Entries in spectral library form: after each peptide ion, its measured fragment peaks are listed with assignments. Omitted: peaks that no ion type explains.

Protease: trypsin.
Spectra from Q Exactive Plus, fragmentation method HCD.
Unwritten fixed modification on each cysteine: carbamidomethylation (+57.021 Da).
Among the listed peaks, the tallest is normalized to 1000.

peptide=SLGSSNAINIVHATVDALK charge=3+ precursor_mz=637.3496
143.117 -- 141 int LG-CO,
145.060 -- 36 int GS,
147.112 -- 259 y1,
157.133 -- 95 int AI-CO,
171.112 -- 88 int LG,
173.091 -- 34 int AT,
173.128 -- 1000 a2,
185.128 -- 92 int AI,
185.164 -- 85 int IV-CO,
186.086 -- 81 int NA,
200.139 -- 56 int IN-CO,
201.122 -- 319 b2,
213.158 -- 43 int IV,
228.133 -- 55 int IN,
240.132 -- 37 b3-H2O,
258.144 -- 65 b3,
260.195 -- 86 y2,
273.118 -- 34 int SNA,
299.171 -- 48 int NAI,
331.232 -- 104 y3,
446.258 -- 92 y4,
590.837 -- 56 y11^2,
631.337 -- 52 p-H2O^3,
646.382 -- 88 y6,
682.896 -- 42 y13^2,
717.413 -- 106 y7,
731.401 -- 42 y14-NH3^2,
739.916 -- 36 y14^2,
783.438 -- 51 y15^2,
836.453 -- 39 y8-H2O,
846.457 -- 54 y17-H2O^2,
854.470 -- 177 y8,
855.465 -- 205 y17^2,
953.537 -- 116 y9,
1066.624 -- 62 y10,
1180.667 -- 132 y11,
1293.762 -- 43 y12
Certainty: very strong

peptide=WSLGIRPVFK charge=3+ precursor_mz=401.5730
84.081 -- 553 K-NH3 immonium,
86.096 -- 725 L/I immonium,
101.107 -- 25 K immonium,
112.087 -- 25 R-NH3 immonium,
120.080 -- 1000 F immonium,
129.101 -- 540 y1-H2O,
130.085 -- 385 y1-NH3,
147.112 -- 469 y1,
159.091 -- 867 W immonium,
197.127 -- 49 y3^2,
258.143 -- 39 int SLG,
276.170 -- 34 y2-H2O,
294.179 -- 160 y2,
327.211 -- 80 int GIR,
348.693 -- 25 b6-NH3^2,
395.894 -- 54 p-NH3^3,
396.227 -- 59 p-NH3^3 13C,
408.756 -- 135 y7^2,
465.297 -- 119 y8^2,
490.298 -- 62 y4,
508.812 -- 147 y9^2,
629.368 -- 22 y5-NH3,
646.401 -- 58 y5,
759.481 -- 32 y6,
799.480 -- 67 y7-NH3,
816.502 -- 402 y7
Certainty: very strong